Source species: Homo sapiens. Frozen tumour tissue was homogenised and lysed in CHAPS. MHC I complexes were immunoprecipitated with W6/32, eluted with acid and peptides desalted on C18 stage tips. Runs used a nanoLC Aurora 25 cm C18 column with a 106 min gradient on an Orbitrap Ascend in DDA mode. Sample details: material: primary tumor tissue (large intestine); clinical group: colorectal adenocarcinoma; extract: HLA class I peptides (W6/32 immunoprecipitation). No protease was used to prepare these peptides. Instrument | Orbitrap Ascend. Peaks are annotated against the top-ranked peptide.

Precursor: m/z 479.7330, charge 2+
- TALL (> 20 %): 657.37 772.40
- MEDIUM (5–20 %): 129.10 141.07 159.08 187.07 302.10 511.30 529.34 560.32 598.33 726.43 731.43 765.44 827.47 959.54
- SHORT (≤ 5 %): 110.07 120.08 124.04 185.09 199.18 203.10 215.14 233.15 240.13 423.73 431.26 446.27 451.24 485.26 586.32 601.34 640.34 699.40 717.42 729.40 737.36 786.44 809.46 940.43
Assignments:
y4	446.27
y5 +N	560.32
y6 +P	657.37
y7 +D	772.40
b2 +GE	187.07
b3 +D	302.10
y6-NH3	640.34
a2	159.08
Possible identities:
1. GEDPNSRLA	99%
Modifications: none; Calculated monoisotopic mass: 957.4516 Da; Precursor mass error: -0.1 ppm; Explained intensity: 54%; Bonds covered: 4 of 8; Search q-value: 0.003; Protein: Specifically androgen-regulated gene protein (SARG, Q9BW04); Position in protein: 283-291; Protein's organism: Homo sapiens; Order not shown by the fragments: G1-E2, S6-A9